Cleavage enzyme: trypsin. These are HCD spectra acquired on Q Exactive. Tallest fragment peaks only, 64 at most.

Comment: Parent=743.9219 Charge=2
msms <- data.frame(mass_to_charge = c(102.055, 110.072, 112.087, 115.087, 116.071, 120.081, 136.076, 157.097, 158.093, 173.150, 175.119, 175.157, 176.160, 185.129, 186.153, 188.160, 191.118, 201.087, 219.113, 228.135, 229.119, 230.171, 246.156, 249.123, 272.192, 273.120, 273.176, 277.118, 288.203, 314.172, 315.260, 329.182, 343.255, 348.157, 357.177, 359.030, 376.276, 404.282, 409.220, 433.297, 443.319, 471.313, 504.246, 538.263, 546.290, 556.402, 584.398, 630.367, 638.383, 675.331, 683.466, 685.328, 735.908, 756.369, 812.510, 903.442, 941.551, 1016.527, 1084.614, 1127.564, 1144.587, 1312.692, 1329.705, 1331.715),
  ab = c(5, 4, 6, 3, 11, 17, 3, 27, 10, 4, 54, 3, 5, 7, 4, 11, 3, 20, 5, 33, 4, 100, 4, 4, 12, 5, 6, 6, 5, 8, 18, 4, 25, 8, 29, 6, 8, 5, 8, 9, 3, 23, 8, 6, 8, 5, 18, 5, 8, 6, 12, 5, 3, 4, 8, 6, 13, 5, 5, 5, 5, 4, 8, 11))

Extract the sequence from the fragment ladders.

Precursor at m/z 743.9219 and 2+, hence neutral mass 1485.829 Da.

The y-ion series, read from the C-terminus, with a start of 19.018 (water plus a proton):
y1 175.119: +156.101 = R
y? 546.290: +371.171 = a gap (residues unknown)
y? 675.331: +129.041 = E
y? 903.442: +228.111 = a gap, perhaps D + L/I, or E + V, or M + P
y? 1016.527: +113.085 = L/I
y? 1144.587: +128.060 = Q
From the final y ion to the full peptide (MH+): 342.25 = L/I with the terminal +229.16

The b series is read from the N-terminus and starts from a proton (1.007):
b1 343.255: +342.248 = L/I with the terminal +229.16
b2 471.313: +128.058 = Q
b3 584.398: +113.085 = L/I
b4 683.466: +99.068 = V
b5 812.510: +129.044 = E
b6 941.551: +129.041 = E
b7 1084.614: +143.063 = E(+14.02)
Last b ion to MH+ minus water: 384.21 = a gap (residues unknown)

Given the precursor mass, the b ion at 1084.614 and the y ion at 175.119 break bonds that are 228.11 apart: a gap, perhaps D + L/I, or E + V, or M + P

Combined: [TMT6plex]-LQLVEEE[Methyl]{228.11}R. These steps give only the mass of each gap. Mass does not tell L from I, so L stands for either.

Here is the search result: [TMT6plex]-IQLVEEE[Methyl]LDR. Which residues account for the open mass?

228.11: LD, 228.111 by calculation
Its calculated mass is 1485.824 Da, and the precursor gives 1485.829.

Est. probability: 0.90
What each peak is: 175.119 = y1 | 546.290 = y4 | 675.331 = y5 | 903.442 = y7 | 1016.527 = y8 | 1144.587 = y9 | 343.255 = b1 | 471.313 = b2 | 584.398 = b3 | 683.466 = b4 | 812.510 = b5 | 941.551 = b6 | 1084.614 = b7 | 158.093 = y1-NH3 | 273.120 = y2-NH3 | 1127.564 = y9-NH3 | 315.260 = a1 | 443.319 = a2 | 556.402 = a3 | 102.055 = E immonium | 112.087 = R-NH3 immonium | 230.171 = cleaved tag